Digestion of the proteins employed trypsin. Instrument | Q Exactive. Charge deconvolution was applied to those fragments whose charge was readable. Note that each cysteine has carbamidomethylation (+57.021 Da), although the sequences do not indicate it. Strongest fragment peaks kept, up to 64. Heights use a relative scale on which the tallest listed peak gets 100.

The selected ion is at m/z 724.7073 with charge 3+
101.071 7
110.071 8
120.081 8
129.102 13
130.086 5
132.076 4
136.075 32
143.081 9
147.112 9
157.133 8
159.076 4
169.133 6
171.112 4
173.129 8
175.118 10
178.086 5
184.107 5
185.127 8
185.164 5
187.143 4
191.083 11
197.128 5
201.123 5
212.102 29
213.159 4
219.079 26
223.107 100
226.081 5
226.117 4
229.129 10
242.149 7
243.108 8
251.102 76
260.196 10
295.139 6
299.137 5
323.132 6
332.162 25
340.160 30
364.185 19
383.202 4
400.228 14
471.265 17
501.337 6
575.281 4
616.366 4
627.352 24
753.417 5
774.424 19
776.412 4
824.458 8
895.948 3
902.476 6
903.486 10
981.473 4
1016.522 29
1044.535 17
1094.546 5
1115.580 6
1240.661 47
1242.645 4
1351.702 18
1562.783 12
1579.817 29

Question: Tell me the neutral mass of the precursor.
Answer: With 1.00728 as the proton mass, (m/z − 1.00728) × 3 = 2171.100 Da.

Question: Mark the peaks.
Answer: 101.071 immonium Q, 110.071 immonium H, 129.102 y1-H2O+, 130.086 y1-NH3+, 136.075 immonium Y, 147.112 y1+, 157.133 IA-CO internal, 159.076 GT internal, 169.133 PV-CO internal, 184.107 PN-CO internal, 185.127 IA internal, 197.128 PV internal, 212.102 PN internal, 223.107 a2+, 226.117 QP internal, 242.149 LQ internal, 243.108 NQ internal, 251.102 b2+, 260.196 y2+, 340.160 PNQ internal, 364.185 b3+, 501.337 y4+, 575.281 b6-H2O+, 616.366 y5+, 753.417 y6+, 824.458 y7+, 1044.535 y9+, 1240.661 y11+, 1351.702 y12-NH3+, 1562.783 y14-NH3+, 1579.817 y14+

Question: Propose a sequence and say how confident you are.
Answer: SYIAGTPNQPVGYAHDLQLK
Est. probability: 99%

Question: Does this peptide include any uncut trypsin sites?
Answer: None present.

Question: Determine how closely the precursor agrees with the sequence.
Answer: The theoretical m/z is 724.7076, which gives an error of -0.5 ppm.